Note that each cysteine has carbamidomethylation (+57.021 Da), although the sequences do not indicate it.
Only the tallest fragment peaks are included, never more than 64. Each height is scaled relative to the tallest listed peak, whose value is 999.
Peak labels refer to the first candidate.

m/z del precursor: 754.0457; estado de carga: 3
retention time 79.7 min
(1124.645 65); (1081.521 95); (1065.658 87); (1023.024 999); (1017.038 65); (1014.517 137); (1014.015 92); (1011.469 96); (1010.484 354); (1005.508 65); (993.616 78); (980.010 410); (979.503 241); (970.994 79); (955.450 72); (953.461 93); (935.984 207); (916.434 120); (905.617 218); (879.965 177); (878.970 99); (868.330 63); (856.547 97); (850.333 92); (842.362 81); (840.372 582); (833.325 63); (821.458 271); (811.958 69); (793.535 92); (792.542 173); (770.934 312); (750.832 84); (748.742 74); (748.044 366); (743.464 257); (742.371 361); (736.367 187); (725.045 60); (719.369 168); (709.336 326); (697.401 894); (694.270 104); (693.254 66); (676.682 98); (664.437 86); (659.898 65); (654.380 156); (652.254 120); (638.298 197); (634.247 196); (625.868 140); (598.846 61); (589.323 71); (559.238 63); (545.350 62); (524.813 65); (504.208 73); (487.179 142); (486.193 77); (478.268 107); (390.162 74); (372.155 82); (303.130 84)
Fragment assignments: y7 (743.464) | y8 (856.547) | y9 (993.616) | y10 (1124.645) | y13++ (697.401) | y14++ (770.934) | y15++ (821.458) | y16++ (878.970) | y17++ (935.984) | y18++ (979.503) | y19++ (1023.024) | b3 (303.130) | b4 (390.162) | b5 (504.208) | y18-NH3++ (970.994) | y19-H2O++ (1014.015) | y19-NH3++ (1014.517) | b4-H2O (372.155) | b5-H2O (486.193) | b5-NH3 (487.179) | b8-NH3 (850.333) | b13-NH3++ (694.270) | b14-NH3++ (750.832) | p-H2O+++ (748.044) | y18++ iso1 (980.010)
ID: SQSSNDTFPTAMHIAAVLELK - confident
PTMs: none
Calculated monoisotopic mass: 2259.1205 Da
Intensity explained: 51%
Backbone bonds with an ion: 11 of 20
Precursor neutral mass: 2259.115 Da
Residues whose order the peaks leave open: S1-Q2, P9-A11, A15-K21

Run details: The sample under study is from Adineta vaga. Conditions of this sample: material: whole animal soluble protein extract. The protease here was trypsin. Measured on timsTOF Pro.